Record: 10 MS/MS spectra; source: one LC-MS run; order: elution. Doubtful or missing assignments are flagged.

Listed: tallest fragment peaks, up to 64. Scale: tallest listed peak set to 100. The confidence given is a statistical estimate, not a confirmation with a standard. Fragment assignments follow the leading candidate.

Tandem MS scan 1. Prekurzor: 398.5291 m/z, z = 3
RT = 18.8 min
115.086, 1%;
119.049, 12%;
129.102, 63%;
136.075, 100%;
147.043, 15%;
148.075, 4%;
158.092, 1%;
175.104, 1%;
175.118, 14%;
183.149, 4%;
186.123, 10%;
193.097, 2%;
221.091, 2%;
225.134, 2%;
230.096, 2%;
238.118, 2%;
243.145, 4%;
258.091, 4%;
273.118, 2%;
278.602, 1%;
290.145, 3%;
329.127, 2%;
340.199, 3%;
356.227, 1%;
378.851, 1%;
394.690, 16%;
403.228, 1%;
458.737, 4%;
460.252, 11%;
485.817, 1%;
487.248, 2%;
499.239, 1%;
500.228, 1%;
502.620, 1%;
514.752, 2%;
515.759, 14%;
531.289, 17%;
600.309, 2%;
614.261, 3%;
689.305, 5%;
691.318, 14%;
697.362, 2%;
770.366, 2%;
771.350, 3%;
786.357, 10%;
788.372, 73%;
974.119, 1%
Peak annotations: 136.075 [immonium Y], 158.092 [y1-NH3], 175.118 [y1], 186.123 [GK internal], 193.097 [a2], 221.091 [b2], 230.096 [PC(+57.02)-CO internal], 243.145 [GGK internal], 258.091 [PC(+57.02) internal], 273.118 [y2-NH3], 290.145 [y2], 329.127 [PC(+57.02)A internal], 340.199 [GGKP internal], 394.690 [y7 2+], 403.228 [y3], 458.737 [y8 2+], 460.252 [y4], 487.248 [y9 2+], 515.759 [y10 2+], 531.289 [y5], 614.261 [PC(+57.02)AGLD internal], 691.318 [y6], 770.366 [y7-H2O], 771.350 [y7-NH3], 788.372 [y7]
Best candidate: YGGKPC(+57.02)AGLDR [0.99]
Monoisotopic mass: 1192.5659 Da; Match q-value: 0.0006; Stretches of unproven order: none

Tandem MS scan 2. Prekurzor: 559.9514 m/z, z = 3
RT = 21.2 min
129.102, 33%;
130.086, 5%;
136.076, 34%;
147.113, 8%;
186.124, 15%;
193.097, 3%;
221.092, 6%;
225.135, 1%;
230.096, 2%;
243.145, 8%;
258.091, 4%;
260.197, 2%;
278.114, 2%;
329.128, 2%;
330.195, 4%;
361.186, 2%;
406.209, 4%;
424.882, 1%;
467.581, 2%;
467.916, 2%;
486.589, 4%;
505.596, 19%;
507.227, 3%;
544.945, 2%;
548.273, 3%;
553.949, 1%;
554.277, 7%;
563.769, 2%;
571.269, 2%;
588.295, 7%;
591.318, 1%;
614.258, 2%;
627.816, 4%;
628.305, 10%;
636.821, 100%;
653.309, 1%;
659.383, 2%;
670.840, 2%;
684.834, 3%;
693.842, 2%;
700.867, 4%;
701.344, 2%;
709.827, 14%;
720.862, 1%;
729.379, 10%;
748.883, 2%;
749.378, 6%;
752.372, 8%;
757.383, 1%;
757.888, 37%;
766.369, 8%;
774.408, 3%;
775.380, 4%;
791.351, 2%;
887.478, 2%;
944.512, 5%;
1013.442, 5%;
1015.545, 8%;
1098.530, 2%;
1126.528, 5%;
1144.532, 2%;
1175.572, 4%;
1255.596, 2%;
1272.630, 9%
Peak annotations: 129.102 [y1-H2O], 130.086 [y1-NH3], 136.076 [immonium Y], 147.113 [y1], 186.124 [GK internal], 193.097 [a2], 221.092 [b2], 230.096 [PC(+57.02)-CO internal], 243.145 [GGK internal], 258.091 [PC(+57.02) internal], 260.197 [y2], 278.114 [b3], 329.128 [PC(+57.02)A internal], 330.195 [y5 2+], 406.209 [b4], 467.581 [y12 3+], 467.916 [y12 3+ 13C], 486.589 [y13 3+], 505.596 [y14 3+], 553.949 [prec-H2O 3+], 554.277 [prec-NH3 3+], 614.258 [PC(+57.02)AGLD internal], 627.816 [y11-H2O 2+], 628.305 [y11-NH3 2+], 636.821 [y11 2+], 659.383 [y5], 700.867 [y12 2+], 709.827 [b13 2+], 720.862 [y13-NH3 2+], 729.379 [y13 2+], 748.883 [y14-H2O 2+], 749.378 [y14-NH3 2+], 757.383 [y6-NH3], 757.888 [y14 2+], 766.369 [b14 2+], 774.408 [y6], 791.351 [b8], 944.512 [y8], 1015.545 [y9], 1175.572 [b11], 1255.596 [y11-NH3], 1272.630 [y11]
Best candidate: YGGKPC(+57.02)AGLDRENLK [0.99]
Monoisotopic mass: 1676.8304 Da; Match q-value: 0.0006; Stretches of unproven order: P5-C6, E12-N13

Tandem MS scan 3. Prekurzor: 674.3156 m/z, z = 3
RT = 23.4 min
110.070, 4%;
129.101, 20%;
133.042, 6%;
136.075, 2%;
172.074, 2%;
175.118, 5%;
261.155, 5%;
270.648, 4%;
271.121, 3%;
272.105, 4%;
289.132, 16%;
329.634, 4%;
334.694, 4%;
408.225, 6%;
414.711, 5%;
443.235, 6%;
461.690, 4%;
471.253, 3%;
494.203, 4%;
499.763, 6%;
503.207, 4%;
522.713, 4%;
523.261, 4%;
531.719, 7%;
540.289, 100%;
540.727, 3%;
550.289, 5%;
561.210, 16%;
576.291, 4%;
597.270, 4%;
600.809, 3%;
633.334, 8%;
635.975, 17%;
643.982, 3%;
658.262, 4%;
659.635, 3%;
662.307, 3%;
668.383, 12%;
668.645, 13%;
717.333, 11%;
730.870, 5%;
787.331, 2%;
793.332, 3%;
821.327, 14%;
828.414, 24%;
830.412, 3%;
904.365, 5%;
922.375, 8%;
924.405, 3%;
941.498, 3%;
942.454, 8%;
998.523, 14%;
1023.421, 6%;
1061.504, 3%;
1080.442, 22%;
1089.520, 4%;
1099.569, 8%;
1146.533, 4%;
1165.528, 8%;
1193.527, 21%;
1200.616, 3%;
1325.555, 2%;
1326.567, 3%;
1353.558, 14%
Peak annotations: 133.042 [immonium C(cam)], 136.075 [immonium Y], 175.118 [y1], 270.648 [y5 2+], 272.105 [b4-H2O 2+], 289.132 [C(+57.02)K internal], 329.634 [b5 2+], 334.694 [y6 2+], 414.711 [y7 2+], 443.235 [y4], 461.690 [b7 2+], 471.253 [y8 2+], 499.763 [y9 2+], 503.207 [b8-H2O 2+], 523.261 [y5-NH3], 531.719 [b9-H2O 2+], 540.289 [y5], 540.727 [b9 2+], 550.289 [y10 2+], 561.210 [b4], 597.270 [b10 2+], 600.809 [y11 2+], 635.975 [y16 3+], 658.262 [b5], 668.383 [y6], 668.645 [prec-NH3 3+], 730.870 [y13 2+], 793.332 [a6], 821.327 [b6], 828.414 [y7], 904.365 [b7-H2O], 922.375 [b7], 941.498 [y8], 998.523 [y9], 1023.421 [b8], 1080.442 [b9], 1099.569 [y10], 1165.528 [a10], 1193.527 [b10], 1200.616 [y11], 1325.555 [a11], 1326.567 [a11 13C], 1353.558 [b11]
Best candidate: DRC(+57.02)EPYTTGLC(+57.02)KPGPNR [0.99]
Monoisotopic mass: 2019.9255 Da; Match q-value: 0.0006; Stretches of unproven order: R2-E4, G14-N16

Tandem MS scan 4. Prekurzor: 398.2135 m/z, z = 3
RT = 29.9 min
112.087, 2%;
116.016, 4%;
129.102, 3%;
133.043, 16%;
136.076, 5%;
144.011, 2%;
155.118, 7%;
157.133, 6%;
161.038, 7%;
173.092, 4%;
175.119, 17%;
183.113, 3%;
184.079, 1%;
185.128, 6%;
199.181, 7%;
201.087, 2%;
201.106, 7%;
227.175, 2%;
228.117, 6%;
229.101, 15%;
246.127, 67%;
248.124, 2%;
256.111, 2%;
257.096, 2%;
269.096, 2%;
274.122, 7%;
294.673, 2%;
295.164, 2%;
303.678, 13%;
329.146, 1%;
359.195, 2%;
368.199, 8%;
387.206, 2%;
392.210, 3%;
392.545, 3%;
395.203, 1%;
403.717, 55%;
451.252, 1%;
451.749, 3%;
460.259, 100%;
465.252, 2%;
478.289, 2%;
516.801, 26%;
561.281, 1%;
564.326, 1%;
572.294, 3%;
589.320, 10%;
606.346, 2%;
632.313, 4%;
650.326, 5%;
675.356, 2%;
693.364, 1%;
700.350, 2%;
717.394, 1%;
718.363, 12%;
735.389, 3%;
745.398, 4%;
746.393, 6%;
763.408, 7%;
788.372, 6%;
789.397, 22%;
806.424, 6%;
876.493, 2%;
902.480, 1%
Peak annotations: 112.087 [immonium R-NH3], 133.043 [a1], 157.133 [IA-CO internal], 173.092 [AE-CO internal], 175.119 [y1], 185.128 [IA internal], 199.181 [LI-CO internal], 201.087 [AE internal], 227.175 [LI internal], 246.127 [a2], 256.111 [b2-H2O], 274.122 [b2], 295.164 [y4-NH3 2+], 303.678 [y4 2+], 329.146 [AEQ internal], 359.195 [y5-H2O 2+], 368.199 [y5 2+], 387.206 [b3], 392.210 [prec-H2O 3+], 392.545 [prec-H2O 3+ 13C], 395.203 [y6-NH3 2+], 403.717 [y6 2+], 451.252 [y7-H2O 2+], 451.749 [y7-NH3 2+], 460.259 [y7 2+], 478.289 [y3], 516.801 [y8 2+], 561.281 [EQFR internal], 589.320 [y4-NH3], 606.346 [y4], 718.363 [y5-NH3], 735.389 [y5], 789.397 [y6-NH3], 806.424 [y6], 902.480 [y7-NH3]
Best candidate: C(+57.02)LIAEQFRR [0.99]
Monoisotopic mass: 1191.6183 Da; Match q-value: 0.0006; Stretches of unproven order: F7-R8

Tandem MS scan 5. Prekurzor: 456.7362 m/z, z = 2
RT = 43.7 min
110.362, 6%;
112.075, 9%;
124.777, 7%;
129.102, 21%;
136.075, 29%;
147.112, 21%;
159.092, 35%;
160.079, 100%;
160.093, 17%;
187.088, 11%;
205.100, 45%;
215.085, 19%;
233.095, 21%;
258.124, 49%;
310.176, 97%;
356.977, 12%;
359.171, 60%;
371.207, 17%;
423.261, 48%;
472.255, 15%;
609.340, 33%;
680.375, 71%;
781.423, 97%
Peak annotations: 129.102 [y1-H2O], 136.075 [immonium Y], 147.112 [y1], 159.092 [immonium W], 205.100 [a2], 215.085 [b2-H2O], 233.095 [b2], 258.124 [AW internal], 310.176 [y2], 359.171 [TAW internal], 371.207 [AWI internal], 423.261 [y3], 472.255 [TAWI internal], 609.340 [y4], 680.375 [y5], 781.423 [y6]
Best candidate: MTAWIYK [0.99]
Monoisotopic mass: 911.4575 Da; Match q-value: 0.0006; Stretches of unproven order: none

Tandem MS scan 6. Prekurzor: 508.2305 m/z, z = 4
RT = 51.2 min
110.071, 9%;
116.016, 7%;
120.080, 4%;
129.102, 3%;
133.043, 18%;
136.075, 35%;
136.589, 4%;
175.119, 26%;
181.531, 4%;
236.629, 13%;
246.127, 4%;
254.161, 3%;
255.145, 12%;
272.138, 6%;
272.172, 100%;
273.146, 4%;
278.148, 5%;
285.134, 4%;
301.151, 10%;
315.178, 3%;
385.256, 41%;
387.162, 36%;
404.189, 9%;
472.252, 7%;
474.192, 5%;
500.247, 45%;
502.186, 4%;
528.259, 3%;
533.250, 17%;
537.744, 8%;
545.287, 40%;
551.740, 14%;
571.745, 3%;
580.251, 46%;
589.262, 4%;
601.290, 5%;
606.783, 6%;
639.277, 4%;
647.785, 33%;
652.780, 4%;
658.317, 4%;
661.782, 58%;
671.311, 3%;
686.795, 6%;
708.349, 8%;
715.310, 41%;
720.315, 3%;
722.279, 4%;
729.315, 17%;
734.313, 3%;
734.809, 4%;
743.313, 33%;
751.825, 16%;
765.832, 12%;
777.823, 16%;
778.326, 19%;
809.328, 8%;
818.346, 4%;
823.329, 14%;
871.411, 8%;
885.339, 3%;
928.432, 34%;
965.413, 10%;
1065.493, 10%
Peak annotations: 110.071 [immonium H], 120.080 [immonium F], 133.043 [immonium C(cam)], 136.075 [immonium Y], 136.589 [y2 2+], 175.119 [y1], 254.161 [y2-H2O], 255.145 [y2-NH3], 272.138 [b2], 272.172 [y2], 273.146 [y4 2+], 285.134 [FH internal], 301.151 [b5 2+], 385.256 [y3], 387.162 [b3], 472.252 [a4], 500.247 [b4], 502.186 [GC(+57.02)FH internal], 528.259 [y4-NH3], 533.250 [y8 2+], 545.287 [y4], 551.740 [b9 2+], 580.251 [b10 2+], 601.290 [b5], 606.783 [y9 2+], 652.780 [b11-H2O 2+], 658.317 [b6], 661.782 [b11 2+], 686.795 [y10 2+], 708.349 [y5], 715.310 [y11 2+], 734.313 [b12-H2O 2+], 734.809 [b12-H2O 2+ 13C], 743.313 [b12 2+], 765.832 [y12 2+], 818.346 [b7], 823.329 [b13 2+], 871.411 [y6], 928.432 [y7], 965.413 [b8], 1065.493 [y8]
Best candidate: DRDITGC(+57.02)FHGYYC(+57.02)LPR [0.99]
Monoisotopic mass: 2028.8935 Da; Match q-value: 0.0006; Stretches of unproven order: D1-R2

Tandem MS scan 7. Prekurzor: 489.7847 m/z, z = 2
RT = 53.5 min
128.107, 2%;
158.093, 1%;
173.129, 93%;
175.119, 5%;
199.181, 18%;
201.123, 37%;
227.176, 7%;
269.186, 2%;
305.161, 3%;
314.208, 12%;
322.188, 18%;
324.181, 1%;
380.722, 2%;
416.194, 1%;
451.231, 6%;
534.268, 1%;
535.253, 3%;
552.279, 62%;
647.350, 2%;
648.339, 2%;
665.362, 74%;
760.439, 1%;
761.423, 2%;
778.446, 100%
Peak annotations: 158.093 [y1-NH3], 173.129 [a2], 175.119 [y1], 199.181 [II-CO internal], 201.123 [b2], 227.176 [II internal], 305.161 [y2-NH3], 314.208 [b3], 322.188 [y2], 324.181 [y5-H2O 2+], 380.722 [y6-H2O 2+], 451.231 [y3], 534.268 [y4-H2O], 535.253 [y4-NH3], 552.279 [y4], 647.350 [y5-H2O], 648.339 [y5-NH3], 665.362 [y5], 760.439 [y6-H2O], 761.423 [y6-NH3], 778.446 [y6]
Best candidate: SIIITEFR [0.99]
Monoisotopic mass: 977.5546 Da; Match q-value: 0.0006; Stretches of unproven order: S1-I2

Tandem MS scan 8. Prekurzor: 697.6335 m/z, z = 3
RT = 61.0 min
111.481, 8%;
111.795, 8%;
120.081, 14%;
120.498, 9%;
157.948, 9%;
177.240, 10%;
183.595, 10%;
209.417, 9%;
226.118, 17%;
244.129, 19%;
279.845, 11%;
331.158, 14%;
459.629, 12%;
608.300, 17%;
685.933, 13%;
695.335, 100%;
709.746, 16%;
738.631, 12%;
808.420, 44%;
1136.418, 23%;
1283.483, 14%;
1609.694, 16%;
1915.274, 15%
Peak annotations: 120.081 [immonium F], 226.118 [b2-H2O], 244.129 [b2], 331.158 [b3], 608.300 [y5], 695.335 [y6], 808.420 [y7], 1136.418 [b10], 1283.483 [b11]
Best candidate: DKSPSEDM(+15.99)DDFISSWTSK [0.90]
Monoisotopic mass: 2089.8786 Da; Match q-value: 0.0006; Stretches of unproven order: D1-K2, P4-D10, S14-K18

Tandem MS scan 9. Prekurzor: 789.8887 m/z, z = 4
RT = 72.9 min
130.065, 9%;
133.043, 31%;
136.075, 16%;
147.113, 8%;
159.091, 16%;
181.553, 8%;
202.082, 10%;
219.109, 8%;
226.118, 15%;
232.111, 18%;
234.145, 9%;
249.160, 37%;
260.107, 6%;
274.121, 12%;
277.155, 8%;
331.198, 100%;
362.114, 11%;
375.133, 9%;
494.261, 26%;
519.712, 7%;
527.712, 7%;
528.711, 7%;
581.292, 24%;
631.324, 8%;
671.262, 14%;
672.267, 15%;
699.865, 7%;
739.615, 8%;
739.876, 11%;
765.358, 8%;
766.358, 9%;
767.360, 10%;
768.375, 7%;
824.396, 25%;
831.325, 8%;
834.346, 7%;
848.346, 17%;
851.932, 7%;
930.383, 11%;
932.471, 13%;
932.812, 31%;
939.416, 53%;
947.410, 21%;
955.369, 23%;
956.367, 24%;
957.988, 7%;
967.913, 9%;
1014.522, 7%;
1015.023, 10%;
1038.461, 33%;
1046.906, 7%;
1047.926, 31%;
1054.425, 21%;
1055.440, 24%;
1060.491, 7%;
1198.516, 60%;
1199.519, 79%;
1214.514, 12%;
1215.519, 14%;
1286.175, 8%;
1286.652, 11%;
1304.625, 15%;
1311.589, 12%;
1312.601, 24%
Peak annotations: 133.043 [immonium C(cam)], 147.113 [y1], 159.091 [immonium W], 202.082 [b2], 362.114 [b3], 739.615 [y25 4+], 932.471 [y24 3+], 932.812 [y24 3+ 13C], 957.988 [y16 2+], 1014.522 [y17 2+], 1015.023 [y17 2+ 13C], 1286.652 [y11-H2O], 1304.625 [y11]
Best candidate: SNC(+57.02)PQTLDNVLNVHFIPHTHDDVGWLK [0.60]

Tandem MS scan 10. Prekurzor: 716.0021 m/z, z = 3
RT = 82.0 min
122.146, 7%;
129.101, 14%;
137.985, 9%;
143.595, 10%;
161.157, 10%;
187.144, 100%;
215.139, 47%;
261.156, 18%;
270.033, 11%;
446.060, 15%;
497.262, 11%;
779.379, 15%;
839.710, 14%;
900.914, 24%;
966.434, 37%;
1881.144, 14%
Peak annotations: 129.101 [y1-H2O], 187.144 [a2], 215.139 [b2], 261.156 [y2], 900.914 [y15 2+], 966.434 [y16 2+]
Best candidate: TLMDEGEC(+57.02)QHMIDVLLNK [0.60]

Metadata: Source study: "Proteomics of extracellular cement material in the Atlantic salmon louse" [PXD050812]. In terms of species, the sample is from Lepeophtheirus salmonis. Cement dissected from adult female lice, SDS-PAGE with colloidal Coomassie, 100 kDa band excised, in-gel reduction, alkylation and trypsin digestion; nanoLC C18 Orbitrap Eclipse with FAIMS, DDA. Sample details: material: cement (egg string material); time: adult female; extract: SDS-PAGE gel band at 100 kDa. Enzyme used for proteolysis: trypsin. Acquisition: HCD on Orbitrap Eclipse.